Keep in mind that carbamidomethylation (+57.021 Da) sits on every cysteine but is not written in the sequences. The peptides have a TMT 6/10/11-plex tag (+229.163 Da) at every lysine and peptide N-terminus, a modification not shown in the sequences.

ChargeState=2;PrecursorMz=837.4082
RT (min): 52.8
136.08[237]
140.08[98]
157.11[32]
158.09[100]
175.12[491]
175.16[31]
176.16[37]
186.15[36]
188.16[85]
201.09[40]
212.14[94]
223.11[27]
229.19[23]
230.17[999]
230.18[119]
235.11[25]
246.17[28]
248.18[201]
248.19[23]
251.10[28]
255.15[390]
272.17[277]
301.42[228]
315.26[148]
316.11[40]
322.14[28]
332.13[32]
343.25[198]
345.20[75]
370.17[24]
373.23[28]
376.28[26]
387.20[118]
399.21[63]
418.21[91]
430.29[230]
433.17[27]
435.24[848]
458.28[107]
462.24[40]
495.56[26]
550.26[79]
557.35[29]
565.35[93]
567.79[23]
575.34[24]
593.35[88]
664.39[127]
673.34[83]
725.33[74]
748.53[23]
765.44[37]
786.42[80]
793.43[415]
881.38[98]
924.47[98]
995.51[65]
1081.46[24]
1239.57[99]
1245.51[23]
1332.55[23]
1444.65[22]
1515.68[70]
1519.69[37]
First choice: LSYAEMAEDYPR
Conf.: 0.99
Modifications: only the fixed ones
Elemental formula: C71[13C]4H113N16[15N]O24S
Monoisotopic mass: 1672.7970 Da
Error: +2.9 ppm
Matched intensity: 73%
Bonds covered: 11 of 11
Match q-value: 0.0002
Observed mass: 1672.802 Da
Peak identities:
mz,ion
230.17,whole tag
435.24,y3
175.12,y1
793.43,b5
255.15,y2-NH3
272.17,y2
136.08,immonium Y
430.29,b2
343.25,b1
315.26,a1
664.39,b4
158.09,y1-NH3
1239.57,b9
924.47,b6
881.38,y7
565.35,a3
418.21,y3-NH3
593.35,b3
550.26,y4
995.51,b7
201.09,internal AE
316.11,internal AED
765.44,a5
332.13,internal AEM
157.11,y1-H2O
251.10,internal SY
322.14,internal SYA
223.11,internal SY-CO
235.11,internal YA
1081.46,y9
575.34,b3-H2O

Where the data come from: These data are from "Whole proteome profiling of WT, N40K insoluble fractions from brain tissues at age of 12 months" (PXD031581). The sample was prepared from Mus musculus. Recorded for this sample: run type: fraction series; material: hippocampus; time: 12 months of age; extract: RIPA-insoluble fraction (8 M urea, 2% SDS); tmt mix: wild type and N40K transgenic; fraction: 36. The protein sample was treated with trypsin for digestion. Mass spectrometer Q Exactive HF, fragmentation HCD.